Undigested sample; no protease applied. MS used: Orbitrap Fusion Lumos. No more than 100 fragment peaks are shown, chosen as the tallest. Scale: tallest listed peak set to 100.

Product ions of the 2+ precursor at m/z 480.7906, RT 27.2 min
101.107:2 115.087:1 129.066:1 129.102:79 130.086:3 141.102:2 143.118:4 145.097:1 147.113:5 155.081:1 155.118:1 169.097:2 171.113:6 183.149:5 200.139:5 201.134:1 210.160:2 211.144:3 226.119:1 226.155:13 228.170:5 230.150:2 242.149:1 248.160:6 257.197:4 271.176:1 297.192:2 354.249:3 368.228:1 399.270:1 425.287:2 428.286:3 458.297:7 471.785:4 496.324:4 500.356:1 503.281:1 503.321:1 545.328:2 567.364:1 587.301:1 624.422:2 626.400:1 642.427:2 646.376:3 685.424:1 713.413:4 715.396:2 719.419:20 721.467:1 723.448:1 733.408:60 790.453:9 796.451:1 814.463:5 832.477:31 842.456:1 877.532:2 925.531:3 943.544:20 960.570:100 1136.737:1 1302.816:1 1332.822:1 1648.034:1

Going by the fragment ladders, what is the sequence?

The precursor ion (m/z 480.7906, charge 2+) has a neutral mass of 959.567 Da.

Start at 19.018 (water plus a proton) and follow the y series from the C-terminus:
y1 147.113: +128.095 = K
y2 248.160: +101.047 = T
y4 458.297: +210.137 = a gap that could be L/I + P
y5 545.328: +87.031 = S
y6 646.376: +101.048 = T
y7 733.408: +87.032 = S
y8 832.477: +99.069 = V
From the final y ion to the whole peptide (MH+): 128.10 = K

Take a proton (1.007) as the start and read the b series from the N-terminus:
b2 228.170: +227.163 = a gap that could be K + V
b ion 503.281: +275.111 = a gap that could be F + Q, or K + M(+15.99), or M(+15.99) + Q
b ion 713.413: +210.132 = a gap that could be L/I + P
b ion 814.463: +101.050 = T
From the end of the b ladder to the whole peptide (MH+, less water): 128.10 = K

The steps fix KVSTS(210.132 Da)TK, where a mass stands for residues that they leave open.

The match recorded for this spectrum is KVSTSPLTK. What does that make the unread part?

The gap of 210.132 is PL, calculated 210.137.
The whole peptide comes to 959.565 Da, against 959.567 measured.

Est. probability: 0.99
Peak identities:
960.570 precursor
129.102 y1-H2O
733.408 y7
832.477 y8
458.297 y4
248.160 y2
228.170 b2
814.463 b8
147.113 y1
713.413 b7
471.785 precursor-H2O^2
646.376 y6
130.086 y1-NH3
211.144 b2-NH3
545.328 y5
101.107 a1
297.192 b3-H2O
230.150 y2-H2O
715.396 y7-H2O
210.160 b2-H2O
503.281 b5
796.451 b8-H2O
685.424 a7